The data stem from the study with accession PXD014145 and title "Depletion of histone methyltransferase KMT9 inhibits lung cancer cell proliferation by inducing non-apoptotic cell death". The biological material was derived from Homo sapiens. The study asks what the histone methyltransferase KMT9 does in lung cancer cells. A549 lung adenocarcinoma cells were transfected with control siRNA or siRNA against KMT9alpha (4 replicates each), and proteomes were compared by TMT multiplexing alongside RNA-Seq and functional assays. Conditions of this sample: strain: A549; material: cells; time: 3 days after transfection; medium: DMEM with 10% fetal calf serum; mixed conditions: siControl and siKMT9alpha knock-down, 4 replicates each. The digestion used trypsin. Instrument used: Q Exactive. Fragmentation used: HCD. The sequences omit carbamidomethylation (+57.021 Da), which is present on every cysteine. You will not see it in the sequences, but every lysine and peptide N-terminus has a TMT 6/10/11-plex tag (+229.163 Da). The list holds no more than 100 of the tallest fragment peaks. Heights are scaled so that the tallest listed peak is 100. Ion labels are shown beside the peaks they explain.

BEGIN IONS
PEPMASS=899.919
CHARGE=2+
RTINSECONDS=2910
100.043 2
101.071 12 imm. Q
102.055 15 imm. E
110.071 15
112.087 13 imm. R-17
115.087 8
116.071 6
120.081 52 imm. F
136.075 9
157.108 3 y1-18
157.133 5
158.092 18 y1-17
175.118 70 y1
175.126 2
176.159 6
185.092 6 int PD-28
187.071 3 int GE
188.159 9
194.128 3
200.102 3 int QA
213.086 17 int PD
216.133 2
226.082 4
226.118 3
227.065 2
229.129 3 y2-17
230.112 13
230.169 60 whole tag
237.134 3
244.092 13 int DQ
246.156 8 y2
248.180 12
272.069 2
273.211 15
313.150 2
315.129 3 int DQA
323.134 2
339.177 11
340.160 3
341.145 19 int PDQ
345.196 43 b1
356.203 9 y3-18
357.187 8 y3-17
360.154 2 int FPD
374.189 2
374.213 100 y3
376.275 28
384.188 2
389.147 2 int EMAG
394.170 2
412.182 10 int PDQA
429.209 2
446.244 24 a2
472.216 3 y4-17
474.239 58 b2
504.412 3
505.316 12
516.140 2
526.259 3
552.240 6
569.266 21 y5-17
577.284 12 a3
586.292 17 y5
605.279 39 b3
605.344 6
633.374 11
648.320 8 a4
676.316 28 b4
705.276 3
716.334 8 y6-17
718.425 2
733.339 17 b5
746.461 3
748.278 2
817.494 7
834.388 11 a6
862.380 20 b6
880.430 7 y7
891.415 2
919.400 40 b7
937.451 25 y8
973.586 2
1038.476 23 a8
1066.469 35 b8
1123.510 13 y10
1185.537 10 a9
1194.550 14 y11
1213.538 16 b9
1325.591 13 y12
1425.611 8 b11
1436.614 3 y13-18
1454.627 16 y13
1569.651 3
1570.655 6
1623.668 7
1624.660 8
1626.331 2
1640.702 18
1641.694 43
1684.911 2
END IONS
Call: DEMAGEGFFPDQAR - 99%
Mods: only the fixed ones | Elemental formula: C75[13C]4H116N19[15N]O26S | Monoisotopic mass: 1797.8195 Da | From protein: Torsin-4A (TOR4A, Q9NXH8) | Organism: Homo sapiens | Neutral mass: 1797.823 Da | Order not shown by the fragments: P10-D11